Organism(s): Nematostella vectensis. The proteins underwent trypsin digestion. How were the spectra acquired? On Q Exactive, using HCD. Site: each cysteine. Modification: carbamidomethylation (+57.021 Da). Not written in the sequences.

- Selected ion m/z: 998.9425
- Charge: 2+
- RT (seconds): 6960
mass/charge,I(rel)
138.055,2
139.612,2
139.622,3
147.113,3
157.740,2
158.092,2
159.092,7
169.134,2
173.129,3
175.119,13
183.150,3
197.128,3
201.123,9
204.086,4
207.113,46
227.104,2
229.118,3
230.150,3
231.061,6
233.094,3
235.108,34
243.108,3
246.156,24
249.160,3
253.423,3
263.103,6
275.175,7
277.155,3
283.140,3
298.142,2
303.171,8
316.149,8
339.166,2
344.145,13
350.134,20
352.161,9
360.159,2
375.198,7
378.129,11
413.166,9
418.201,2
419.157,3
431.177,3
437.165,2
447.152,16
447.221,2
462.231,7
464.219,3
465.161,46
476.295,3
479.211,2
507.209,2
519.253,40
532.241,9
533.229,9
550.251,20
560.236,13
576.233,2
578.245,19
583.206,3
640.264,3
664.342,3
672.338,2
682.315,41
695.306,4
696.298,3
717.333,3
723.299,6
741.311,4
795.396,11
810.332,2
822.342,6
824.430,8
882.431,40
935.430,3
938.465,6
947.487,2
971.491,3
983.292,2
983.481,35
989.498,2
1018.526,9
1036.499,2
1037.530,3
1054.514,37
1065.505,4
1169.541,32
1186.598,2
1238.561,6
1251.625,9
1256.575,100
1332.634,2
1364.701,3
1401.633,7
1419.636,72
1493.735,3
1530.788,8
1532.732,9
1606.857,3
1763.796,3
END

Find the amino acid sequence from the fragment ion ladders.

The neutral mass is 1995.870 Da for the 2+ precursor at m/z 998.9425.

With water plus a proton (19.018) as the starting point, the y ladder from the C-terminus reads:
y1 175.119: +156.101 = R
y2 246.156: +71.037 = A
y3 375.198: +129.042 = E
y4 462.231: +87.033 = S
y5 519.253: +57.022 = G
y6 682.315: +163.062 = Y
y7 795.396: +113.081 = L/I
y8 882.431: +87.035 = S
y9 983.481: +101.050 = T
y10 1054.514: +71.033 = A
y11 1169.541: +115.027 = D
y12 1256.575: +87.034 = S
y13 1419.636: +163.061 = Y
y14 1532.732: +113.096 = L/I
How far from the last y ion to MH+? 464.15 = a stretch that the mass alone does not identify

b ladder from the N-terminus, baseline proton = 1.007:
b2 235.108: +234.101 = tentatively A + Y, or F + S, or H + P, order unknown
b3 350.134: +115.026 = D
b4 465.161: +115.027 = D
b5 578.245: +113.084 = L/I
b6 741.311: +163.066 = Y

These steps get as far as (234.101 Da)DDLYSDATSLYGSEAR, leaving the gaps open. L is written for L/I.

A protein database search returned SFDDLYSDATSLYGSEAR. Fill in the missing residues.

234.101: SF, 234.100 by calculation
Its calculated mass is 1995.870 Da, and the precursor gives 1995.870.

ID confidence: 99%
Ion assignments: y1-NH3 at 158.092; internal-SL-CO at 173.129; y1 at 175.119; internal-SL at 201.123; a2 at 207.113; internal-DL at 229.118; internal-DD at 231.061; b2 at 235.108; y2 at 246.156; internal-LY-CO at 249.160; internal-FD at 263.103; internal-LY at 277.155; internal-DDL at 344.145; b3 at 350.134; y3 at 375.198; internal-FDD at 378.129; a4 at 437.165; b4-H2O at 447.152; y4 at 462.231; b4 at 465.161; internal-DLYS at 479.211; internal-DDLY at 507.209; y5 at 519.253; a5 at 550.251; b5-H2O at 560.236; b5 at 578.245; y6 at 682.315; b6-H2O at 723.299; b6 at 741.311; y7 at 795.396; b7-H2O at 810.332; y8 at 882.431; y9 at 983.481; y10-H2O at 1036.499; y10 at 1054.514; y11 at 1169.541; y12-H2O at 1238.561; y12 at 1256.575; y13-H2O at 1401.633; y13 at 1419.636; y14 at 1532.732